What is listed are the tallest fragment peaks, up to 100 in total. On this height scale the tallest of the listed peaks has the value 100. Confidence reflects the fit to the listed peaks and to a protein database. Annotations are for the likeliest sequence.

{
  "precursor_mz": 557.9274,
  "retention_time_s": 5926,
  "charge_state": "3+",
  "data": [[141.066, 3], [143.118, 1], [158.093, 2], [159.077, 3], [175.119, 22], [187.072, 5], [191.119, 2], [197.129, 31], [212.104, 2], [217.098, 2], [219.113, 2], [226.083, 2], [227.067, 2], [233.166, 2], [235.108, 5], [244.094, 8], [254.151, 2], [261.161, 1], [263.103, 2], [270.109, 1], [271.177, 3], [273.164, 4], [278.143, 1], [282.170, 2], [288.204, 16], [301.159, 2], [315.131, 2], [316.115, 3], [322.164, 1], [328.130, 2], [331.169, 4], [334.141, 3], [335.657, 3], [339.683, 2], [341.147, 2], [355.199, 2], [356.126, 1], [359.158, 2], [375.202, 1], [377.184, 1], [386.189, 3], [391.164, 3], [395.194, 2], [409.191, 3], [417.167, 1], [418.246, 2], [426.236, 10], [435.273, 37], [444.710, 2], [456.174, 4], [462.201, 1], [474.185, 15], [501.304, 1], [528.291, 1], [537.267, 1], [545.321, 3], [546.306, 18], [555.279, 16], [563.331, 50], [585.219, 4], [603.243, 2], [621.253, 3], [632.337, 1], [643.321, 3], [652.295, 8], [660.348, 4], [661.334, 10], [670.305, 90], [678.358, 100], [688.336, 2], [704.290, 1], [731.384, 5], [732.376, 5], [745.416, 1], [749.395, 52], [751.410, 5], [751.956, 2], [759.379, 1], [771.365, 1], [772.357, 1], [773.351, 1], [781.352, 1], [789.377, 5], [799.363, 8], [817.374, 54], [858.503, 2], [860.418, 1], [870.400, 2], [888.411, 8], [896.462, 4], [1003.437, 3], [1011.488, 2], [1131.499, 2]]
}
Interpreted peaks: 175.119: y1 +R, 288.204: y2 +L, 563.331: y4 +KM(+15.99), 282.170: y4(2+), 678.358: y5 +D, 339.683: y5(2+), 187.072: b2 +GE, 316.115: b3 +E, 158.093: y1-NH3, 271.177: y2-NH3, 545.321: y4-H2O, 546.306: y4-NH3, 660.348: y5-H2O, 661.334: y5-NH3, 331.169: y5-NH3(2+), 799.363: y13-NH3(2+), 159.077: a2, 391.164: int DKM(+15.99)
ID: GEEDDLTPHDKM(+15.99)LR
Reliability: 0.90
Next best: -
Modifications: oxidation on M12 | Calculated mass: 1670.7570 Da | Precursor mass error: +2.0 ppm | Bond coverage: 6 of 13 | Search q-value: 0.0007 | From protein: Metal regulatory transcription factor 1 (Mtf1, Q07243) | Position in protein: 15-28 | Observed mass: 1670.760 Da | Stretches of unproven order: G1-E2, D4-H9, K11-M12

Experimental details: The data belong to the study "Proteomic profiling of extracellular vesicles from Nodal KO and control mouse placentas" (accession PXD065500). Organism(s): Mus musculus. The sample: material: placental extracellular vesicles; time: embryonic day 10.5; extract: size exclusion chromatography EVs, gel band. Enzymatic digestion was performed using trypsin. MS used: Orbitrap Fusion.